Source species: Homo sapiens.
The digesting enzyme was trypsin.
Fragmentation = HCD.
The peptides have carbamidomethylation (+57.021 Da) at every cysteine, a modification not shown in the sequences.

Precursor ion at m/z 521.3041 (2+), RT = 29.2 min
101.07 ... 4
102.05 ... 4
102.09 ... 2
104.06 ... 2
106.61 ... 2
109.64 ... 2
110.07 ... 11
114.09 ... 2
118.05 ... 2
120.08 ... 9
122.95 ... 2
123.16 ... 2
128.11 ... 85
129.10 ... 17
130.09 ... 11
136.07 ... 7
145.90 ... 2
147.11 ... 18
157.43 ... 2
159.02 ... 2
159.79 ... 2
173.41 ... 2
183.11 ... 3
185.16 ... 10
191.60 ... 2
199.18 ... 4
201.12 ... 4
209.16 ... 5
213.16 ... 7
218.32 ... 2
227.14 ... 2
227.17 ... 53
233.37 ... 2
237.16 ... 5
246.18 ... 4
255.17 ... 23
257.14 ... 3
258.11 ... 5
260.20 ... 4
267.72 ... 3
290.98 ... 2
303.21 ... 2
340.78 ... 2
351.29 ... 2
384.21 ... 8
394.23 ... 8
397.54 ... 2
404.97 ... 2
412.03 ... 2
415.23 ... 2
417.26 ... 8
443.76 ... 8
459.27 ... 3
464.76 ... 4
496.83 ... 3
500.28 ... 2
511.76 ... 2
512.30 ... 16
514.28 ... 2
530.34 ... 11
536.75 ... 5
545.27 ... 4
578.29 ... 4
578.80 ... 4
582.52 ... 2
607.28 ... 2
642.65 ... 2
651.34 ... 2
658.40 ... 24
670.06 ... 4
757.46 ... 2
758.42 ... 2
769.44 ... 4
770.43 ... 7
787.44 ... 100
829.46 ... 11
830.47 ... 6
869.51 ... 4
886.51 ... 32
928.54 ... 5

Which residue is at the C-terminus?
Lysine [K].

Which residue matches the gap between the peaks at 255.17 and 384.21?
Spacing 129.04 -> glutamate (E), residue mass 129.04.

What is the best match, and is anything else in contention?
(+42.01)-IVEQINRK, very strong

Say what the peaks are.
ion	m/z
immonium Q	101.07
immonium E	102.05
a1	128.11
y1-18	129.10
y1-17	130.09
y1	147.11
a2	227.17
b2-18	237.16
b2	255.17
EQ internal	258.11
y2	303.21
b3	384.21
y6^2	394.23
y3	417.26
y7^2	443.76
prec-18^2	512.30
y4	530.34
y5	658.40
y6-18	769.44
y6	787.44
y7	886.51

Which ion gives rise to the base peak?
The signal at m/z 787.44 is annotated y6: the last 6 residues (EQINRK), charge 1+.

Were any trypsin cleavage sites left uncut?
missed=1; after R7.

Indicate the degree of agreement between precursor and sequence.
The calculated m/z equals 521.3062; accordingly, the error equals -4.0 ppm.

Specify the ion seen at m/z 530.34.
The ion y4 accounts for m/z 530.34: the last 4 residues (INRK), charge 1+.